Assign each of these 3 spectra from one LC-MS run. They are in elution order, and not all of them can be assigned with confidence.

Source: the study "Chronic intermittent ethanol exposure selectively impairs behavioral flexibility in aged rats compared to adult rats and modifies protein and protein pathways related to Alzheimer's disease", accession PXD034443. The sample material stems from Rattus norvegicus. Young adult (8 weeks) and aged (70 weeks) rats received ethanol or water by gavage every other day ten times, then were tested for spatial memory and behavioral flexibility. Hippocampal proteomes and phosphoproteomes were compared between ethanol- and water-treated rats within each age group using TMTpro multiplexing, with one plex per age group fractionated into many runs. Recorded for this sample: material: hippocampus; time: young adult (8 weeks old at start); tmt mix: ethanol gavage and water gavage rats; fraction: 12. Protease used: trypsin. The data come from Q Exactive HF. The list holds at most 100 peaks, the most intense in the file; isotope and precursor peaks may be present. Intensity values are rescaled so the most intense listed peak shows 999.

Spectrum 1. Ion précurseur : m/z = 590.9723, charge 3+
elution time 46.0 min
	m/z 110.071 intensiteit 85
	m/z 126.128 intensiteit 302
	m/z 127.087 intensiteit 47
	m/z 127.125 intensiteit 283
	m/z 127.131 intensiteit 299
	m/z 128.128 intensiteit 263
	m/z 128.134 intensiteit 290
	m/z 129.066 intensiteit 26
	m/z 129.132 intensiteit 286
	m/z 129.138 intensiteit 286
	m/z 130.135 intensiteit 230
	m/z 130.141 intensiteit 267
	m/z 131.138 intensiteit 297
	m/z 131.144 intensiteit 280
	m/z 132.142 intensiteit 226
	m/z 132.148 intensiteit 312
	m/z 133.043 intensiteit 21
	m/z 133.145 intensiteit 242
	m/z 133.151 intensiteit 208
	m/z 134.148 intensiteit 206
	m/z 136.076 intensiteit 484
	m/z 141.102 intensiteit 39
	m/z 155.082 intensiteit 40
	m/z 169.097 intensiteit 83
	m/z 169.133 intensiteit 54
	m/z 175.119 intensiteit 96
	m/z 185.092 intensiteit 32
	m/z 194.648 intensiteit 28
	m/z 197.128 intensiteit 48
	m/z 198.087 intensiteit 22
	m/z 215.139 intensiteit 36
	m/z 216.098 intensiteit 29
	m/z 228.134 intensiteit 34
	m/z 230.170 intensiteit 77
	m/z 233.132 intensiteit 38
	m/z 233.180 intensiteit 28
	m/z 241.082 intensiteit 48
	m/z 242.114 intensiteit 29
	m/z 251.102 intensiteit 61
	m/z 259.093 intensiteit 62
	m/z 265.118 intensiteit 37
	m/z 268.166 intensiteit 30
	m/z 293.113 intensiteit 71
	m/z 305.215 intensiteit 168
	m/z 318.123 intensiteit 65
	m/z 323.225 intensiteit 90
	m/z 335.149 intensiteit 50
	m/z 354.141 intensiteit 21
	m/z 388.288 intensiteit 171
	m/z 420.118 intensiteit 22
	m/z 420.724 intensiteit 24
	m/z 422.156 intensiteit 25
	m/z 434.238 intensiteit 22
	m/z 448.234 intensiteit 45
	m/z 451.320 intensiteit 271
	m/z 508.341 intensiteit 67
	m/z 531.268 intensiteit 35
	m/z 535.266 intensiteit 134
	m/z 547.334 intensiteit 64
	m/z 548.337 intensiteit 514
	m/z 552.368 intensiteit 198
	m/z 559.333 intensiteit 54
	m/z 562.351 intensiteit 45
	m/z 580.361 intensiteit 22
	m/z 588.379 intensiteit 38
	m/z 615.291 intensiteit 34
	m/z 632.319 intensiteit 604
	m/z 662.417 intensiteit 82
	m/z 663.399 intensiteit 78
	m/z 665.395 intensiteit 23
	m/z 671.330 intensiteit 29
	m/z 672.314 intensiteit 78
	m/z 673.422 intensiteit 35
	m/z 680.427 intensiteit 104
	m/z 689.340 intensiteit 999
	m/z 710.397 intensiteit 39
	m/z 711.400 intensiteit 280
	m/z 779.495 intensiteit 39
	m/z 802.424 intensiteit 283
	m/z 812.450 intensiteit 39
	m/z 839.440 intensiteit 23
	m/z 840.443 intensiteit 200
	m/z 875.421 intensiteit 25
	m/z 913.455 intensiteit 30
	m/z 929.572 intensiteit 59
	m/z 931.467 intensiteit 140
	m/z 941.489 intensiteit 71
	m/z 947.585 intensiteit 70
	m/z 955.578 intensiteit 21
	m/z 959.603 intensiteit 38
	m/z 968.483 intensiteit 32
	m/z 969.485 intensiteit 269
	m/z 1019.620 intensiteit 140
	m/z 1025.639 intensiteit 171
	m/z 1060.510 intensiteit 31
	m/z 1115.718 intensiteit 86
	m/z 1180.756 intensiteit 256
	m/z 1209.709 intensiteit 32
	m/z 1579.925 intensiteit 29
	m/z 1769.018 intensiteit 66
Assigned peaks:
126.128  reporter
127.087  int(GP-CO)
127.125  reporter
127.131  reporter
128.128  reporter
128.134  reporter
129.132  reporter
129.138  reporter
130.135  reporter
130.141  reporter
131.138  reporter
131.144  reporter
132.142  reporter
132.148  reporter
133.043  C(cam) immonium
133.145  reporter
133.151  reporter
134.148  reporter
136.076  Y immonium
155.082  int(GP)
175.119  y1
185.092  int(PS)
241.082  int(EE-H2O)
242.114  int(GPS)
259.093  int(EE)
265.118  int(YE-CO)
268.166  int(IGP)
293.113  int(YE)
305.215  tag ion
318.123  y2-NH3
335.149  y2
420.724  b4++
422.156  int(YEE)
448.234  y3
535.266  y4
548.337  b2
615.291  y5-NH3
632.319  y5
671.330  y6-H2O
672.314  y6-NH3
689.340  y6
711.400  b3
802.424  y7
812.450  a4
840.443  b4
913.455  y8-H2O
931.467  y8
941.489  a5
969.485  b5
1060.510  y9
Match: K(+304.21)DYEEIGPSIC(+57.02)R
Posterior probability: 0.99
Precursor mass error: +0.4 ppm | Bond coverage: 10 of 11

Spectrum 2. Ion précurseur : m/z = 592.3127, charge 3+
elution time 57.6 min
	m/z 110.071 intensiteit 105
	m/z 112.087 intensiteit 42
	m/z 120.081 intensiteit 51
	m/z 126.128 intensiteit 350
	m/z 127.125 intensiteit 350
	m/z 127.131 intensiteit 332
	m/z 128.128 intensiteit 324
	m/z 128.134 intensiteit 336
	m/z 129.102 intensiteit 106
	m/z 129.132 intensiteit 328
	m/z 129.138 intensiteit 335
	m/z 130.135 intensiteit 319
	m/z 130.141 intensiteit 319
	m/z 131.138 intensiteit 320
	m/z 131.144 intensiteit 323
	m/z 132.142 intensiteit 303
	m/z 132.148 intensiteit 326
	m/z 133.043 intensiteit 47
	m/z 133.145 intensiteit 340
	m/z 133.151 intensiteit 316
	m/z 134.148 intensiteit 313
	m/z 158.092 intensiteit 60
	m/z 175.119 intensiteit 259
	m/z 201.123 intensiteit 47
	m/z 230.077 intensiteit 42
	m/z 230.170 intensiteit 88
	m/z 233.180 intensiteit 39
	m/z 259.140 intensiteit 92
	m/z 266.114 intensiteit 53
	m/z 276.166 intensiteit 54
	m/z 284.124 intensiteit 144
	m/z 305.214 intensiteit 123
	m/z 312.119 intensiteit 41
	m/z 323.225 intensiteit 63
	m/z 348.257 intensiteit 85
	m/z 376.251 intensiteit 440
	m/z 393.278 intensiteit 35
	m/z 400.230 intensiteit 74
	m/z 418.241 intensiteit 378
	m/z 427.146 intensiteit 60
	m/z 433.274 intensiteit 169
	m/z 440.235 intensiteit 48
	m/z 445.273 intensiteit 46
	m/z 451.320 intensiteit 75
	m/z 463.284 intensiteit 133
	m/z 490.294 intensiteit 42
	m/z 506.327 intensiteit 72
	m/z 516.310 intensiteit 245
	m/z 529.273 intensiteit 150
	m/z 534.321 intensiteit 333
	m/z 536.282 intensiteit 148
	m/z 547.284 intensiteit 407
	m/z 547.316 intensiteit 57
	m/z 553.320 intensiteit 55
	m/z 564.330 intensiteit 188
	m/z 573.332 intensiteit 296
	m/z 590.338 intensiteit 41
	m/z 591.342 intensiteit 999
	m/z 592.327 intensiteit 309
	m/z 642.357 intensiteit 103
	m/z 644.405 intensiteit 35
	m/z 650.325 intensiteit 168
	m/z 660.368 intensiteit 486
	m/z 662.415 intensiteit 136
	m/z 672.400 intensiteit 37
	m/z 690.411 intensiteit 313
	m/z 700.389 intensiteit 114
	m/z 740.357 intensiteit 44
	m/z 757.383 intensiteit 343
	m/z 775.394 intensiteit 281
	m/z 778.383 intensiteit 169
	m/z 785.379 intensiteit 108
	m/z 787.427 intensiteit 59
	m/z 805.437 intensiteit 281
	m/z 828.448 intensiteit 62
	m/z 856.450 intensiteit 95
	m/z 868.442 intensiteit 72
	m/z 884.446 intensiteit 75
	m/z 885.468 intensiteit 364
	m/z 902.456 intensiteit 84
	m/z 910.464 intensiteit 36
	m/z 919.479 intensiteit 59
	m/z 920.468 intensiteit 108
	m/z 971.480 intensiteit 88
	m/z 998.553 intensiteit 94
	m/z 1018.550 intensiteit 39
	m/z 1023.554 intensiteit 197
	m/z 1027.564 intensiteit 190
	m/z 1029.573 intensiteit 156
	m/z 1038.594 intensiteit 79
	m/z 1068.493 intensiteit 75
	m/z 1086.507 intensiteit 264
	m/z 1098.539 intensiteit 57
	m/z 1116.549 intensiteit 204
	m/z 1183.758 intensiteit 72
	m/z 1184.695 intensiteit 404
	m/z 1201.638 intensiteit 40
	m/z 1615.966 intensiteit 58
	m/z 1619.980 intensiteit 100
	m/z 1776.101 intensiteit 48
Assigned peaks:
112.087  R-NH3 immonium
126.128  reporter
127.125  reporter
127.131  reporter
128.128  reporter
128.134  reporter
129.132  reporter
129.138  reporter
130.135  reporter
130.141  reporter
131.138  reporter
131.144  reporter
132.142  reporter
132.148  reporter
133.145  reporter
133.151  reporter
134.148  reporter
158.092  y1-NH3
175.119  y1
230.077  int(DN)
259.140  y2-NH3
276.166  y2
305.214  tag ion
348.257  a1
376.251  b1
400.230  y4-H2O
418.241  y4
433.274  b2
506.327  a3
516.310  b3-H2O
529.273  y5-H2O
534.321  b3
547.284  y5
573.332  b4-H2O
642.357  y6-H2O
660.368  y6
662.415  a5
672.400  b5-H2O
690.411  b5
740.357  y7-NH3
757.383  y7
787.427  b6-H2O
805.437  b6
856.450  y8
902.456  b7-NH3
919.479  b7
1018.550  b8
1068.493  y10-NH3
1098.539  b9-NH3
Match: (+304.21)-AGTGVDNVD(-18.01)LEAATR
Posterior probability: 0.85
Precursor mass error: -1.1 ppm | Bond coverage: 12 of 14 | From protein: D-3-phosphoglycerate dehydrogenase (Phgdh, O08651) | Location: 76-90

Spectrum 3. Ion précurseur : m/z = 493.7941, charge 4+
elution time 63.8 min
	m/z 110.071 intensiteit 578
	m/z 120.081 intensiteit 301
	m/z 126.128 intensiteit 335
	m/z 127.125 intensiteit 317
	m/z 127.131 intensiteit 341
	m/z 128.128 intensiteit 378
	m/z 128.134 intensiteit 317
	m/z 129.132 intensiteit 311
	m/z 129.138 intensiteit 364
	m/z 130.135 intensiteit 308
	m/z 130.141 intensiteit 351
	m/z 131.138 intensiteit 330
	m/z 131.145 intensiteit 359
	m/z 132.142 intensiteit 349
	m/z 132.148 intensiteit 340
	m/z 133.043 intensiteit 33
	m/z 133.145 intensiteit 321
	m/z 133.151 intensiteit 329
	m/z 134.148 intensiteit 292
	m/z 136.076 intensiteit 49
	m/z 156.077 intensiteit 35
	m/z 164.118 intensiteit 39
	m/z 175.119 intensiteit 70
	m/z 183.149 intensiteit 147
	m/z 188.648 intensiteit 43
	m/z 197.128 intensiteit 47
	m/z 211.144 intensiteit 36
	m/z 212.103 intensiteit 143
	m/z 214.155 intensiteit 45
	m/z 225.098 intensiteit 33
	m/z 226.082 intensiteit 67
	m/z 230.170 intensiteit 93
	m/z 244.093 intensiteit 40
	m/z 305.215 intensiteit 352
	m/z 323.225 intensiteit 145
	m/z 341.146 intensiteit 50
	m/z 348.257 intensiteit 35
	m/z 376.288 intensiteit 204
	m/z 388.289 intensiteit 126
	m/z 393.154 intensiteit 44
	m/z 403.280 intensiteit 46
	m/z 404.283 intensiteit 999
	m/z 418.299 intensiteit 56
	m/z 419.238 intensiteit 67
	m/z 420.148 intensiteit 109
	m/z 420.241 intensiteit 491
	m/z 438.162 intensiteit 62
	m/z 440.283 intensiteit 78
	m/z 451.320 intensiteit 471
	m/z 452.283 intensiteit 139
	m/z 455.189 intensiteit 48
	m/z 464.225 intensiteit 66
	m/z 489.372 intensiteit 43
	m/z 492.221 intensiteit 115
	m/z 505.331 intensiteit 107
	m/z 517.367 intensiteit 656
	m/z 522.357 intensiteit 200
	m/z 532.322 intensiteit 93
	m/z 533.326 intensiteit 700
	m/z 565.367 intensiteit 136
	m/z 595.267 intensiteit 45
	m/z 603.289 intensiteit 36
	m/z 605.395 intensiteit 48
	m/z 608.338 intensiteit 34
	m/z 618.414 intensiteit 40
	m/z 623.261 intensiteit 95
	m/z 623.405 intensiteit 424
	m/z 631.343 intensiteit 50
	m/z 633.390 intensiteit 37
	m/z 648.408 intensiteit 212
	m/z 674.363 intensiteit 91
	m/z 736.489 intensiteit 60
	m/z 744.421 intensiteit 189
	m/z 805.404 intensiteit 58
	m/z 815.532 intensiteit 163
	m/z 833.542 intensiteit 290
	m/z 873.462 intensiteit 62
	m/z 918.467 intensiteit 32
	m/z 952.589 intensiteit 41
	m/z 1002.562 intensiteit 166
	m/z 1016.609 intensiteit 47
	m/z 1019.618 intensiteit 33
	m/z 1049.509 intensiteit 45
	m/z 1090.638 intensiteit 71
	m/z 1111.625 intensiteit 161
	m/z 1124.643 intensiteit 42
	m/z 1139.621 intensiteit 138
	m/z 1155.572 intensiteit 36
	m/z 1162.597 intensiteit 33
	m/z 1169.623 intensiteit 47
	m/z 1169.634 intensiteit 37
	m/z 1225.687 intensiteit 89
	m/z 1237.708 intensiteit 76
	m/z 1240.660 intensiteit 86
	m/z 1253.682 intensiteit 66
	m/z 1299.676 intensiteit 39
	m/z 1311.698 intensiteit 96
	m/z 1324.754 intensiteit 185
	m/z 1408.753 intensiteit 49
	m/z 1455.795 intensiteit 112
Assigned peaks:
110.071  H immonium
126.128  reporter
127.125  reporter
127.131  reporter
128.128  reporter
128.134  reporter
129.132  reporter
129.138  reporter
130.135  reporter
130.141  reporter
131.138  reporter
131.145  reporter
132.142  reporter
132.148  reporter
133.145  reporter
133.151  reporter
134.148  reporter
183.149  int(PI-CO)
211.144  int(PI)
305.215  tag ion
376.288  a1
393.154  int(TGD(-18.01)H)
404.283  b1
451.320  y1
489.372  a2
505.331  y2-NH3
517.367  b2
522.357  y2
605.395  y3-H2O
623.405  y3
648.408  b3
736.489  y4
815.532  y5-H2O
833.542  y5
952.589  y6-H2O
1002.562  b7
1111.625  a8
1124.643  y8
1139.621  b8
1225.687  y9
1324.754  y10
1455.795  y11
Match: (+304.21)-VIMVTGD(-18.01)HPITAK(+304.21)
Posterior probability: 0.50
Other possibilities: (+304.21)-VIMVT(-18.01)GDHPITAK(+304.21) (confidence 0.35)
The site of the modification is ambiguous.